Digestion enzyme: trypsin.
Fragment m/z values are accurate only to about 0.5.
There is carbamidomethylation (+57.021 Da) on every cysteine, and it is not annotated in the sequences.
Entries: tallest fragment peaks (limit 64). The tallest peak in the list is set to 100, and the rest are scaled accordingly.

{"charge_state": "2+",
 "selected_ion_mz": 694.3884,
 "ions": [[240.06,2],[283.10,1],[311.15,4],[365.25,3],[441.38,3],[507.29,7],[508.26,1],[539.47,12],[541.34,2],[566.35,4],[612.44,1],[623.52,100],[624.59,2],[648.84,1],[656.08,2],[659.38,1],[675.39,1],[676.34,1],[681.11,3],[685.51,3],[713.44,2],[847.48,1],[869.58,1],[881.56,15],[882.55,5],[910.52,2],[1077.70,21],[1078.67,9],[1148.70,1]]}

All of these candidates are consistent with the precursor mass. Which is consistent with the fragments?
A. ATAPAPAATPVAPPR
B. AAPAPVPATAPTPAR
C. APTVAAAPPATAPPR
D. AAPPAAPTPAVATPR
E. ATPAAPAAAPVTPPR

The answer is AAPAPVPATAPTPAR, option B. How many b and y ions does each candidate match? 1 for A, 14 for B, 3 for C, 3 for D and 0 for E.

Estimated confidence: 99%
Peak identities: 311.15 [b4+], 441.38 [y9++], 507.29 [b6+], 508.26 [b6+ M+1], 539.47 [y11++], 541.34 [y5+], 612.44 [y6+], 623.52 [y13++], 675.39 [b8+], 685.51 [parent-H2O++], 713.44 [y7+], 847.48 [b10+], 881.56 [y9+], 882.55 [y9+ M+1], 1077.70 [y11+], 1078.67 [y11+ M+1]